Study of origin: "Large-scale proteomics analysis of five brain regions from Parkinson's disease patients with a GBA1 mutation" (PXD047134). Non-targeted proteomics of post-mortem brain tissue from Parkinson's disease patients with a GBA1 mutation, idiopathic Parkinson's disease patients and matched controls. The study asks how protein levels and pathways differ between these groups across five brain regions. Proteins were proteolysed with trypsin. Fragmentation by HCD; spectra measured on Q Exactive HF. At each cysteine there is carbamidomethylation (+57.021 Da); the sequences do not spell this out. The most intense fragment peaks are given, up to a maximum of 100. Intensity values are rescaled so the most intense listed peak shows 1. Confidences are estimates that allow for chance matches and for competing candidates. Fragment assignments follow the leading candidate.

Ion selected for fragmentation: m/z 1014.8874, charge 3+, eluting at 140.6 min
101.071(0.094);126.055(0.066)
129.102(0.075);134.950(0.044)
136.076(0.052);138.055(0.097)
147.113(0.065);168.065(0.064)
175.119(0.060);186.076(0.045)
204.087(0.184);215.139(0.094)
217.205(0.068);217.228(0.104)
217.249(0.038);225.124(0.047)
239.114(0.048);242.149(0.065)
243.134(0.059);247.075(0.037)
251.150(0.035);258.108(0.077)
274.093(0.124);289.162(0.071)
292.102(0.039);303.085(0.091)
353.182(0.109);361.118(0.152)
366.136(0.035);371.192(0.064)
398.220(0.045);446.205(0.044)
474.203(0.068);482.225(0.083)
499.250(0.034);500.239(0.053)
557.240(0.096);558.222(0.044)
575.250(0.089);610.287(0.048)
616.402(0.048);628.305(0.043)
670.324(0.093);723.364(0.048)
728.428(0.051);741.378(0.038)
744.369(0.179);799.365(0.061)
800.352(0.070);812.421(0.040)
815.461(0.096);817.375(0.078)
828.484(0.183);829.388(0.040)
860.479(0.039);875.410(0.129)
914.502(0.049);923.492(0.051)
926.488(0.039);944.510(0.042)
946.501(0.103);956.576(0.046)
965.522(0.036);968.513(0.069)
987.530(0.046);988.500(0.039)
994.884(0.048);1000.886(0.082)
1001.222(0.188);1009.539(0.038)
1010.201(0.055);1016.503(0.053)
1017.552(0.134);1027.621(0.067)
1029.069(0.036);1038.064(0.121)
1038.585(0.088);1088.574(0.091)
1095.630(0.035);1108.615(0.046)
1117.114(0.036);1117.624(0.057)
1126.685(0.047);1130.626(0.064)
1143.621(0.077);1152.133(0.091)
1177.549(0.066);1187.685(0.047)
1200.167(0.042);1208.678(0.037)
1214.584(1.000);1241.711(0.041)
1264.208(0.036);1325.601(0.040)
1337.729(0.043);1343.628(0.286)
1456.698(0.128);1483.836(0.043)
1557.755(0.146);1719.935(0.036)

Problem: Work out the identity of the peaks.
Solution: 147.113 [y1] | 616.402 [y6] | 828.484 [y8] | 956.576 [y9] | 1027.621 [y10] | 1126.685 [y11] | 1241.711 [y12] | 1483.836 [y14] | 860.479 [y16²⁺] | 243.134 [b2] | 371.192 [b3] | 500.239 [b4] | 741.378 [b6] | 812.421 [b7] | 968.513 [b8] | 129.102 [y1-H2O] | 1029.069 [y19-H2O²⁺] | 225.124 [b2-H2O] | 353.182 [b3-H2O] | 482.225 [b4-H2O] | 610.287 [b5-H2O] | 723.364 [b6-H2O] | 215.139 [a2] | 101.071 [Q immonium]

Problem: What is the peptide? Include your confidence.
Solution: ELQEQLARQQVHVELDVAKPDLTAALK - 0.90